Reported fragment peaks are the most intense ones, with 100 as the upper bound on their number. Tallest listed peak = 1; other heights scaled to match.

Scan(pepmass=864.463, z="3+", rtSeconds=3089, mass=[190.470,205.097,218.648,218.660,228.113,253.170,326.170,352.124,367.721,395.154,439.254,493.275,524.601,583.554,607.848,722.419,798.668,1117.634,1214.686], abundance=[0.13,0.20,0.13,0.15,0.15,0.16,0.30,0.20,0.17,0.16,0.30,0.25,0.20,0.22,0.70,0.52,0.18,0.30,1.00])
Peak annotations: 205.097 is b2+ | 326.170 is int(PDL) | 439.254 is int(PDLL) | 493.275 is int(PPNAL) | 607.848 is y11++ | 722.419 is y6+ | 1117.634 is y10+ | 1214.686 is y11+
Plausible peptides:
* GFVTEEYPDLLLPPNALPHIDIK	0.60
* another sequence or form	0.40
Measured neutral mass: 2590.367 Da

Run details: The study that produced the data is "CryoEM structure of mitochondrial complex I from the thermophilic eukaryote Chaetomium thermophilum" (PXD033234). The specimen is from Thermochaetoides thermophila. Sample conditions: material: purified mitochondrial complex I. The proteins had been digested by trypsin. Spectra were recorded on Orbitrap Fusion Lumos using HCD fragmentation.